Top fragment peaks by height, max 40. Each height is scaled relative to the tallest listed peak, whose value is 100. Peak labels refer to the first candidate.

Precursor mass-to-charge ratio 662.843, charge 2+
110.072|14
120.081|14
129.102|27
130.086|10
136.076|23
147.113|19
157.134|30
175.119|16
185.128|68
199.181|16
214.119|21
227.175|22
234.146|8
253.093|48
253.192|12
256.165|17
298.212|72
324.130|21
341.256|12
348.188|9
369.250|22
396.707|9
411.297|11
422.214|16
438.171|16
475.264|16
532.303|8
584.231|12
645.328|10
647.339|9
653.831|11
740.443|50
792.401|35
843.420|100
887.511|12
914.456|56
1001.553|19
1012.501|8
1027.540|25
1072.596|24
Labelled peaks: y8 at 740.443; b2 at 253.093; y11 at 1072.596; b3 at 324.130; y10 at 1001.553; y1 at 175.119; b4 at 438.171; immonium F at 120.081; immonium H at 110.072; y9 at 887.511; precursor-H2O++ at 653.831
Sequence: DHANFPGLGGLAR
Est. probability: 90%
Calculated monoisotopic mass: 1323.6684 Da | Bond coverage: 5 of 12
Another precursor seems to contribute: ALLLAPNDQEIK (2+), giving y1 at 147.113; b2 at 185.128; b3 at 298.212; b4 at 411.297; y7 at 843.420; y8 at 914.456; y9 at 1027.540

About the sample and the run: The sample was obtained from Maribacter sp. MAR_2009_72. The sample: strain: MAR_2009_72 (DSM 29384); material: cells; medium: HaHa_100V with 0.3 g/L casamino acids; treatment: galactose; dose: 2 g/L; time: harvest at OD600 0.25. enzyme=trypsin. Setup: Q Exactive HF, HCD.